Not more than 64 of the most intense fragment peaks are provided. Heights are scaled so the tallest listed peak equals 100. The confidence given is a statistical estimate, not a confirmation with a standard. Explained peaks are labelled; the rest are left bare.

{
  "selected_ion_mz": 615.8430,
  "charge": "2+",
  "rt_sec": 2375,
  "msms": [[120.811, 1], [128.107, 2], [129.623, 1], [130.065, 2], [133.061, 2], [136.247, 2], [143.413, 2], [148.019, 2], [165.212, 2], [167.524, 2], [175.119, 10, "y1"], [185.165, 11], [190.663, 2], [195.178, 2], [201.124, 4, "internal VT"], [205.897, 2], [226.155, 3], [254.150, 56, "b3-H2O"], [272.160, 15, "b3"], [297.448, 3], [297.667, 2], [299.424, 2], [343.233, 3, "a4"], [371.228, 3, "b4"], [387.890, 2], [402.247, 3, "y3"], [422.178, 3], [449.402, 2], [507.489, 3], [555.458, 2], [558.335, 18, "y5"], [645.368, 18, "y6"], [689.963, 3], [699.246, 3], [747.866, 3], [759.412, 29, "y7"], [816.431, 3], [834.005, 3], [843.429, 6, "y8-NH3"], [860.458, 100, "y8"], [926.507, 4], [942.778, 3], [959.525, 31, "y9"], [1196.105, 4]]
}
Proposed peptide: GTLVTNSGVNIR
Chance of being right: 99%
Precursor error: -1.1 ppm
Share of listed intensity explained: 78%
Backbone bonds with an ion: 7 of 11
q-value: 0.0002
Source protein: Porin domain-containing protein (THSYN_28225, A0A2K8UHC5)
Protein positions: 275-286
Species: Candidatus Thiodictyon
Measured neutral mass: 1229.671 Da
Residues whose order the peaks leave open: G1-L3, G8-V9, N10-I11

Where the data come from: The sample originates from Candidatus Thiodictyon syntrophicum str. Cad16. Conditions of this sample: strain: Cad16T; genome: GCA_002813775.1; material: cells from in situ dialysis bag culture; medium: autotrophic Pfennig's medium II; setting: Lake Cadagno chemocline, in situ. Proteolysis was carried out with trypsin. MS instrument: Q Exactive | fragmentation: HCD.